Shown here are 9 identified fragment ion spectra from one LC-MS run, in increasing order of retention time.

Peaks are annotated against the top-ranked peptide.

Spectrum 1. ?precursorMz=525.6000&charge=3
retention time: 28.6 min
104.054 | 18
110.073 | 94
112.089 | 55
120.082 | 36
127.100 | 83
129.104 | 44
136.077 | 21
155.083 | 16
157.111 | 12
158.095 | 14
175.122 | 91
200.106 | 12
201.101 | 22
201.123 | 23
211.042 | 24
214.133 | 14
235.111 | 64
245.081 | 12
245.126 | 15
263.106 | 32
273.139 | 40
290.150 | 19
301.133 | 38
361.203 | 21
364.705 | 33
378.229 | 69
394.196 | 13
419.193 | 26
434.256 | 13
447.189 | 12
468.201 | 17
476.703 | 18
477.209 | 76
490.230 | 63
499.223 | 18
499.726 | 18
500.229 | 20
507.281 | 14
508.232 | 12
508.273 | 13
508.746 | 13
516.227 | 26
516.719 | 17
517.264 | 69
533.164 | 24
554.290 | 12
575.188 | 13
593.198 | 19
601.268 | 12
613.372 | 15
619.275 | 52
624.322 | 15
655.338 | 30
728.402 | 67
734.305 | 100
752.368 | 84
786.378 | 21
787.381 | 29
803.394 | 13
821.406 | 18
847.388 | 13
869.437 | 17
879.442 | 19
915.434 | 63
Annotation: 175.122 [y1 +R] | 290.150 [y2 +D] | 419.193 [y3 +E] | 490.230 [y4 +A] | 619.275 [y5 +E] | 734.305 [y6 +D] | 847.388 [y7 +I] | 129.104 [b2++ +KK] | 613.372 [b6] | 728.402 [b7 +D] | 364.705 [b7++] | 157.111 [y1-H2O] | 158.095 [y1-NH3] | 601.268 [y5-H2O] | 301.133 [y5-H2O++] | 112.089 [R-NH3 immonium]
Putative peptide: KKVDAADIDEAEDR
Confidence: high, 99%
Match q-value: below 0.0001; Stretches of unproven order: V3-A6

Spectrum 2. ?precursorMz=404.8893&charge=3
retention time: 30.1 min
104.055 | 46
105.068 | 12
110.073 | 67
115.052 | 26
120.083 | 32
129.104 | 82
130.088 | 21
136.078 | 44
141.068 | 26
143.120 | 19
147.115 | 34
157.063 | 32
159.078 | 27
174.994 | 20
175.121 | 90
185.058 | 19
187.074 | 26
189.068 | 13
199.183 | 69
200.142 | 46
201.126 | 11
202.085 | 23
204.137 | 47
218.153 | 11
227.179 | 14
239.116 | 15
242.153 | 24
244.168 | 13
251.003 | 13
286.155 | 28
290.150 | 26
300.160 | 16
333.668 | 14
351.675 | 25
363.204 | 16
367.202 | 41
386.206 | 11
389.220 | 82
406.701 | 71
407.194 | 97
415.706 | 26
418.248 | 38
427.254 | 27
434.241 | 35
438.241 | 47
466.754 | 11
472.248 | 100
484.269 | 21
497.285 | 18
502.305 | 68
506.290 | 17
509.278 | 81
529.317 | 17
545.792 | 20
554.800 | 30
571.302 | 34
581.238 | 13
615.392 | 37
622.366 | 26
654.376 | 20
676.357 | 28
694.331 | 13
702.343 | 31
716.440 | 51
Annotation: 175.121 [y1 +R] | 290.150 [y2 +D] | 389.220 [y3 +V] | 502.305 [y4 +I] | 615.392 [y5 +I] | 716.440 [y6 +T] | 427.254 [y7++ +H] | 506.290 [y9++ +GT] | 202.085 [b2 +SN] | 418.248 [y7-H2O++] | 497.285 [y9-H2O++] | 554.800 [y10-NH3++] | 185.058 [b2-NH3] | 581.238 [b6-NH3] | 694.331 [b7-NH3] | 110.073 [H immonium]
Putative peptide: SNGTHTIIVDR
Confidence: high, 99%
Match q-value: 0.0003; Stretches of unproven order: S1-N2, G3-T4

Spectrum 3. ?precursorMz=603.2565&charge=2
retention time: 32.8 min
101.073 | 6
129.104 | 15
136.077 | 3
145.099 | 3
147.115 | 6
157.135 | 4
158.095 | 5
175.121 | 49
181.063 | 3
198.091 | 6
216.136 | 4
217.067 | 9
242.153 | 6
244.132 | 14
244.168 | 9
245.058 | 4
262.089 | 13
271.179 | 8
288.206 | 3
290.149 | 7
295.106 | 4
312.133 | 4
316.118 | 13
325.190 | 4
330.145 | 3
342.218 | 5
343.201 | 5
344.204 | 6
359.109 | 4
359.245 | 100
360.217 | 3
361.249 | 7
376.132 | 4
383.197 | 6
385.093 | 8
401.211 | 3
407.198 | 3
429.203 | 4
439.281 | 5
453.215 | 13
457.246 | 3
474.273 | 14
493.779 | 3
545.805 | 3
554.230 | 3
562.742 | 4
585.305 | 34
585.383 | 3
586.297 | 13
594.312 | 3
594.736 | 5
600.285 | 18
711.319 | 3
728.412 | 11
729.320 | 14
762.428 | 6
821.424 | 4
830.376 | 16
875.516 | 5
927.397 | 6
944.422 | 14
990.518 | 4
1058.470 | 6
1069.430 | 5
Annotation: 175.121 [y1 +R] | 290.149 [y2 +D] | 453.215 [y3 +Y] | 600.285 [y4 +F] | 830.376 [y6 +TE] | 944.422 [y7 +N] | 1058.470 [y8 +N] | 262.089 [b2 +M[Oxidation]N] | 376.132 [b3 +N] | 158.095 [y1-NH3] | 711.319 [y5-H2O] | 927.397 [y7-NH3] | 198.091 [b2-CH4SO] | 312.133 [b3-CH4SO] | 359.109 [b3-NH3] | 330.145 [int. NNT] | 136.077 [Y immonium]
Putative peptide: M[Oxidation]NNTEFYDR
Confidence: high, 99%
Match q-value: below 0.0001; Stretches of unproven order: T4-E5

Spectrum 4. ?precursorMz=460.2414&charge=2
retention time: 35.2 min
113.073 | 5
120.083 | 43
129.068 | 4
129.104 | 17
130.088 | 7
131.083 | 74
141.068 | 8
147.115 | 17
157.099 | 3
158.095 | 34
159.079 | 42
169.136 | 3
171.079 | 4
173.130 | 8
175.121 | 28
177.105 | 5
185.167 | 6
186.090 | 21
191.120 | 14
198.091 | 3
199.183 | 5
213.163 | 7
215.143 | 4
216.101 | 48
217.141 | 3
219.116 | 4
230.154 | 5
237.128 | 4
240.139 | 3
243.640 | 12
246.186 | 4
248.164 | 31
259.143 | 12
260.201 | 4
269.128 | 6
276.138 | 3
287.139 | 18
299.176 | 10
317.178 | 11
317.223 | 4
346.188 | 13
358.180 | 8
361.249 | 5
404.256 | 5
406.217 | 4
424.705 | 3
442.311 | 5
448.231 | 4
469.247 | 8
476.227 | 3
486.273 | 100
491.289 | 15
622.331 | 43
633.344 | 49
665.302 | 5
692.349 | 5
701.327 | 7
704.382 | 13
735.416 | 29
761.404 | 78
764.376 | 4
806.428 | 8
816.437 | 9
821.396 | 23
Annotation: 175.121 [y1 +R] | 486.273 [y4 +PVD] | 243.640 [y4++] | 633.344 [y5 +F] | 317.178 [y5++] | 704.382 [y6 +A] | 761.404 [y7 +G] | 159.079 [b2 +SA] | 216.101 [b3 +G] | 287.139 [b4 +A] | 158.095 [y1-NH3] | 469.247 [y4-NH3] | 141.068 [b2-H2O] | 198.091 [b3-H2O] | 269.128 [b4-H2O] | 131.083 [a2] | 259.143 [a4] | 129.068 [int. AG] | 191.120 [int. AF-CO] | 219.116 [int. AF] | 276.138 [int. GAF] | 120.083 [F immonium]
Putative peptide: SAGAFPVDR
Confidence: high, 99%
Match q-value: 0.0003; Stretches of unproven order: S1-A2, P6-D8
Probable co-eluting peptide: NAIMSSGIK (2+, m/z 460.76): 147.115 [y1] | 186.090 [b2] | 260.201 [y2] | 299.176 [b3] | 317.223 [y3] | 404.256 [y4] | 491.289 [y5] | 622.331 [y6] | 735.416 [y7]

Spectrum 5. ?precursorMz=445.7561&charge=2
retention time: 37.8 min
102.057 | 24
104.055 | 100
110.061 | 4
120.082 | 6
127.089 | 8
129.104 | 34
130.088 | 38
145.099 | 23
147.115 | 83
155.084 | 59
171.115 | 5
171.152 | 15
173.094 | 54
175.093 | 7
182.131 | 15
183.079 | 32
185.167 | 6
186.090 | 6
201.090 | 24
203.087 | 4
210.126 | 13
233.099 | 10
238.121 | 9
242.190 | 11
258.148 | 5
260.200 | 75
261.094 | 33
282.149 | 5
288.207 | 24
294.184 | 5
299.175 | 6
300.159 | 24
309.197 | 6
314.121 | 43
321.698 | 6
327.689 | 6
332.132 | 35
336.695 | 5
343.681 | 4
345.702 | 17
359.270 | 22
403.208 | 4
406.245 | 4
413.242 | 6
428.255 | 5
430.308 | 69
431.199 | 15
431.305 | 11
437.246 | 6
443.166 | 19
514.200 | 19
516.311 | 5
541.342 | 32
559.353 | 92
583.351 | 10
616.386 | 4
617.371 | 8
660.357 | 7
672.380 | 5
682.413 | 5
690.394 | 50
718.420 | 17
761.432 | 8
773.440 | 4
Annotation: 288.207 [y2 +LR] | 617.371 [y5 +TLD] | 718.420 [y6 +T] | 173.094 [b2 +TA] | 155.084 [b2-H2O] | 145.099 [a2] | 437.246 [prec-NH3++]
Putative peptide: TATTLDLR
Confidence: fairly high, 90%
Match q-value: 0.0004; Stretches of unproven order: T1-A2, T4-D6, L7-R8

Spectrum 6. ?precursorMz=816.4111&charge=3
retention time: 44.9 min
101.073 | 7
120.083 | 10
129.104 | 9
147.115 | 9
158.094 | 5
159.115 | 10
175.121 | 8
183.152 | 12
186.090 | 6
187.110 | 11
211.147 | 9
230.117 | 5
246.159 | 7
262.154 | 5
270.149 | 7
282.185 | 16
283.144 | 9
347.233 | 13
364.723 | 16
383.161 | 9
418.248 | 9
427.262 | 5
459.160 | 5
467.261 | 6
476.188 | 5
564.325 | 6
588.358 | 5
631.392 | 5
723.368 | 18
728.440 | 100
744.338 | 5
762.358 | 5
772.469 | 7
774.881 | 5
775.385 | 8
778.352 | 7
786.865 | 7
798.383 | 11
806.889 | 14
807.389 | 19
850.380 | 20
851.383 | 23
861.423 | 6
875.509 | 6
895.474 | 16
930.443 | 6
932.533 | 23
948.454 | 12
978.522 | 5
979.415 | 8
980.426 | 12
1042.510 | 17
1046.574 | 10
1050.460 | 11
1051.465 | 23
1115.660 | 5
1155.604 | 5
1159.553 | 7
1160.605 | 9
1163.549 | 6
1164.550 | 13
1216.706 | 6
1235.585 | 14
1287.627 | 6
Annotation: 147.115 [y1 +K] | 347.233 [y3 +TV] | 631.392 [y6 +GNL] | 728.440 [y7 +P] | 364.723 [y7++] | 875.509 [y8 +F] | 932.533 [y9 +G] | 1046.574 [y10 +N] | 187.110 [b2 +VS] | 861.423 [b8] | 948.454 [b9 +S] | 1159.553 [b11 +PN] | 786.865 [b15++] | 129.104 [y1-H2O] | 270.149 [b3-H2O] | 930.443 [b9-H2O] | 778.352 [b15-NH3++] | 159.115 [a2] | 101.073 [Q immonium] | 120.083 [F immonium]
Putative peptide: VSTSFTHTSPNQNNGFPGNLTVK
Confidence: high, 99%
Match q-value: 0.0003; Stretches of unproven order: V1-S2, T3-T8, P10-N11, Q12-N13, G18-L20, T21-V22

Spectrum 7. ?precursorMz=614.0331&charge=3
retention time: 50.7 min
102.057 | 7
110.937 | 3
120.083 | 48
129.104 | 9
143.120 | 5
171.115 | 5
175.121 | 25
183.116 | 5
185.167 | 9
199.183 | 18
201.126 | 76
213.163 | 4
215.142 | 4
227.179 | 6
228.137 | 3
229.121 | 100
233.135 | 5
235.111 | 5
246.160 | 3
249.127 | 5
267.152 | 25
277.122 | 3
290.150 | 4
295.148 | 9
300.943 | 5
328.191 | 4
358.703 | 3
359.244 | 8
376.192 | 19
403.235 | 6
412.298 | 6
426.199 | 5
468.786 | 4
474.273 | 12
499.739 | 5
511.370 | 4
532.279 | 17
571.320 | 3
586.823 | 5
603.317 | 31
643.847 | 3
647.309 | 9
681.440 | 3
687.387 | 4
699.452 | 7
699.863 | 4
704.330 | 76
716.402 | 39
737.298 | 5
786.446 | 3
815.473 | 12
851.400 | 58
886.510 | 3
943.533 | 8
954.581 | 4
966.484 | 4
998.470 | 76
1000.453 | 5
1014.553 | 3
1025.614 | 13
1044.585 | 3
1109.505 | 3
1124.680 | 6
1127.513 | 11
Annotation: 175.121 [y1 +R] | 246.160 [y2 +A] | 359.244 [y3 +I] | 474.273 [y4 +D] | 603.317 [y5 +E] | 716.402 [y6 +I] | 358.703 [y6++] | 815.473 [y7 +V] | 886.510 [y8 +A] | 943.533 [y9 +G] | 1044.585 [y10 +T] | 571.320 [y11++ +P] | 412.298 [b4] | 511.370 [b5 +V] | 699.452 [b7 +TS] | 954.581 [b10 +PTG] | 1025.614 [b11 +A] | 1124.680 [b12 +V] | 681.440 [b7-H2O] | 468.786 [b10-H2O++] | 228.137 [int. GAV] | 102.057 [E immonium]
Putative peptide: KIAVVTSPTGAVIEDIAR
Confidence: high, 99%
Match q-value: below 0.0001; Stretches of unproven order: K1-V4, T6-S7
Probable co-eluting peptide: VEFFGDEIDR (2+, m/z 613.80): 229.121 [b2] | 290.150 [y2] | 376.192 [b3] | 403.235 [y3] | 532.279 [y4] | 647.309 [y5] | 704.330 [y6] | 851.400 [y7] | 998.470 [y8] | 1127.513 [y9]

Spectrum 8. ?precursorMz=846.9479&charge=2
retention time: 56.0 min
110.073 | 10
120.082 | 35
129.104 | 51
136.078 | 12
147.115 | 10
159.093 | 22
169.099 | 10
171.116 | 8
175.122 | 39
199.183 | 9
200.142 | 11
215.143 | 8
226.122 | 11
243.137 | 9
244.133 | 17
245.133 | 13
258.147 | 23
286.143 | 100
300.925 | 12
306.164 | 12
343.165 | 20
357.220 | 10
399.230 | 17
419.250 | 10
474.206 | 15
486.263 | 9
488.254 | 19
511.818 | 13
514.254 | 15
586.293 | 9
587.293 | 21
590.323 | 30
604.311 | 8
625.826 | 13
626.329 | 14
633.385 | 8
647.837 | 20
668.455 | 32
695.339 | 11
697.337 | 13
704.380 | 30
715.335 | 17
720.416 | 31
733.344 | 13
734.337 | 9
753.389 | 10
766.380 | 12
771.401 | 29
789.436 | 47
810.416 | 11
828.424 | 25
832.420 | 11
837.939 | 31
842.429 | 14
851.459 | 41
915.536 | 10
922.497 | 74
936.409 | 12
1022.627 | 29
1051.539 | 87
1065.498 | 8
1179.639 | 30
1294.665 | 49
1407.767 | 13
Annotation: 175.122 [y1 +R] | 306.164 [y2 +M] | 419.250 [y3 +I] | 633.385 [y5 +TL] | 720.416 [y6 +S] | 851.459 [y7 +M] | 922.497 [y8 +A] | 1051.539 [y9 +E] | 1179.639 [y10 +K] | 590.323 [y10++] | 1294.665 [y11 +D] | 647.837 [y11++] | 704.380 [y12++ +L] | 789.436 [y14++ +GL] | 286.143 [b3 +DGL] | 399.230 [b4 +L] | 514.254 [b5 +D] | 771.401 [b7 +KE] | 842.429 [b8 +A] | 753.389 [b7-H2O] | 258.147 [a3] | 486.263 [a5] | 837.939 [prec-H2O++] | 171.116 [int. GL] | 215.143 [int. TL] | 244.133 [int. DK] | 245.133 [int. IM] | 357.220 [int. LDK]
Putative peptide: DGLLDKEAMSTLIMR
Confidence: high, 99%
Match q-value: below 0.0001; Stretches of unproven order: G2-L3, T11-L12

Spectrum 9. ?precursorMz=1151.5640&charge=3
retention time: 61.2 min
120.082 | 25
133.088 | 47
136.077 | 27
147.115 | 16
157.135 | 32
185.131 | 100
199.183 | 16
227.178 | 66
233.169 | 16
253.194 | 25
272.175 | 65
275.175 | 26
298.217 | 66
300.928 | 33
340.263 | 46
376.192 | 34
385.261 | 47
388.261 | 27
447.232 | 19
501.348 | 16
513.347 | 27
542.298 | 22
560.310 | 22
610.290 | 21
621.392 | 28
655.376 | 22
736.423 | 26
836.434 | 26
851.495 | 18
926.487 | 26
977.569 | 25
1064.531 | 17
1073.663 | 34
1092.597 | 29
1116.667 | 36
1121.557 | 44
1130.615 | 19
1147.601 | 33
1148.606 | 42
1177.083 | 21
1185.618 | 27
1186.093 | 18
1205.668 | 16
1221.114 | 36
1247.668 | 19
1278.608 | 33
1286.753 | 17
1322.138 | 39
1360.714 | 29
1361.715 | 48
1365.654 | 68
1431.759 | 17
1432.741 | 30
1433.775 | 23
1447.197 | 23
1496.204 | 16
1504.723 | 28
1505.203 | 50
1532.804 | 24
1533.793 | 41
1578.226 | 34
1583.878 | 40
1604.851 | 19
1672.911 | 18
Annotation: 272.175 [y2 +PR] | 385.261 [y3 +L] | 621.392 [y5 +HV] | 736.423 [y6 +D] | 977.569 [y8 +QI] | 1092.597 [y9 +D] | 1205.668 [y10 +I] | 836.434 [y14++] | 1064.531 [y18++] | 1121.557 [y19++ +N] | 1221.114 [y21++ +AQ] | 1278.608 [y22++ +D] | 1322.138 [y23++ +S] | 1365.654 [y24++ +S] | 1447.197 [y25++ +Y] | 1578.226 [y27++ +FD] | 185.131 [b2 +IA] | 298.217 [b3 +I] | 560.310 [b5 +FD] | 1177.083 [y20-NH3++] | 1496.204 [y26-NH3++] | 542.298 [b5-H2O] | 157.135 [a2] | 376.192 [int. IFD] | 447.232 [int. AIFD] | 120.082 [F immonium] | 136.077 [Y immonium]
Putative peptide: IAIFDYSSDAQNNNDLSESYIDQIDHVLPR
Confidence: high, 99%
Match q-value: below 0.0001; Stretches of unproven order: I1-A2, F4-D5, A10-Q11, N13-L16, S17-Y20, Q23-I24, H26-V27, P29-R30

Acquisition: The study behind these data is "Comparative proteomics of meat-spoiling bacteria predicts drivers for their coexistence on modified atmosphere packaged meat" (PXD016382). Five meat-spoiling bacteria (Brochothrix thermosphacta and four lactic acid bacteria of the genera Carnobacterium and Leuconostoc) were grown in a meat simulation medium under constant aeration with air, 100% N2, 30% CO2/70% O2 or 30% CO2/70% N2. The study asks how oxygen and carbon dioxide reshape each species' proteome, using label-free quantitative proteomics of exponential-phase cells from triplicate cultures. Experimental condition: material: bacterial cells; medium: meat simulation medium; time: exponential growth phase. Enzymatic digestion was performed using trypsin. These are HCD spectra acquired on Q Exactive HF-X.